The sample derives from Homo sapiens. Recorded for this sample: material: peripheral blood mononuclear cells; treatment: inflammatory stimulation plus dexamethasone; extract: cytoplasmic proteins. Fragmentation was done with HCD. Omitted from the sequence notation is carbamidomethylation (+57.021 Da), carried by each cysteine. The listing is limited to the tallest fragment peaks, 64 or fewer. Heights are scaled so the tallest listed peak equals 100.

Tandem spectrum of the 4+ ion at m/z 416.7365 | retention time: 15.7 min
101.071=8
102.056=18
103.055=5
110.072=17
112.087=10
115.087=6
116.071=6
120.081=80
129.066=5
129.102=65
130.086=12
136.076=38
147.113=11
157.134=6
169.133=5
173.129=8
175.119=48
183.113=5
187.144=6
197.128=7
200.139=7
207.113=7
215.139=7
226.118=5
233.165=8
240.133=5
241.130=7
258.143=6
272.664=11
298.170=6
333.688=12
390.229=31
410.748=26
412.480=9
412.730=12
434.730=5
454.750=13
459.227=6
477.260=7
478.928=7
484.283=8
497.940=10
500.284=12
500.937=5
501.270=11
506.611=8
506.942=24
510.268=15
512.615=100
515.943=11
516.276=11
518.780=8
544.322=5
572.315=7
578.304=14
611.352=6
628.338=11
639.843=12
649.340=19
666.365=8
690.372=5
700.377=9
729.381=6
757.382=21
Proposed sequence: KTRLEQEIATYRR
ID confidence: 99%
Molecular formula: C71H122N24O22; Calculated mass: 1662.9166 Da; Mass error: +0.2 ppm; Share of listed intensity explained: 46%; Bonds covered: 9 of 12; Neutral mass: 1662.917 Da
Ions assigned:
- 101.071: Imm-Q
- 102.056: Imm-E
- 112.087: Imm-R-17
- 136.076: Imm-Y
- 175.119: y1
- 298.170: y4^2
- 333.688: y5^2
- 390.229: y6^2
- 412.480: precursor-17^4
- 412.730: precursor-17^4+i
- 434.730: b7-17^2
- 454.750: y7^2
- 477.260: y3-17
- 478.928: y11^3
- 500.284: internal-TRLE
- 510.268: y8-17^2
- 512.615: y12^3
- 518.780: y8^2
- 578.304: y4-17
- 611.352: b5-17
- 639.843: y10^2
- 649.340: y5-17
- 666.365: y5